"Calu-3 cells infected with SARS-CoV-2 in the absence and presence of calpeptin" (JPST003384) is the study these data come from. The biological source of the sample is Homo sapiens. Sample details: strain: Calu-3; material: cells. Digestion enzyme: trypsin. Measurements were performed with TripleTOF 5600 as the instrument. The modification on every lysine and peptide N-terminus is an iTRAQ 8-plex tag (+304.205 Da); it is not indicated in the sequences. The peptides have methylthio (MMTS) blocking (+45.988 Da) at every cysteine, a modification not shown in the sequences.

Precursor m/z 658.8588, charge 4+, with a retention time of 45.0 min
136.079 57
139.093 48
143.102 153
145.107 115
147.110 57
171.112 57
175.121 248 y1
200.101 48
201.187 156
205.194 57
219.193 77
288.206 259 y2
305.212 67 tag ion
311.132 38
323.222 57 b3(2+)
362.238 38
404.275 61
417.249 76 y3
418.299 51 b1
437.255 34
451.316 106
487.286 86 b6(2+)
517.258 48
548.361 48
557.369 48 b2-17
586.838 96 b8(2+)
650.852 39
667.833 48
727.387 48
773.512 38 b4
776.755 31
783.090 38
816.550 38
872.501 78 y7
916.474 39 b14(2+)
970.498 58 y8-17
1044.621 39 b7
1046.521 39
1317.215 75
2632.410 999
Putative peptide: LRAQAEAQQPTFDALRDELR - 99%
Elemental formula: C106[13C]7H186N35[15N]O36; Monoisotopic mass: 2631.4036 Da; Precursor mass error: +1.0 ppm; Explained intensity: 33%; Bonds covered: 11 of 19; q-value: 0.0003; Protein match: Plectin (PLEC, Q15149); Observed mass: 2631.406 Da; Residues whose order the peaks leave open: R2-A3, A5-E6, Q9-D13, L15-D17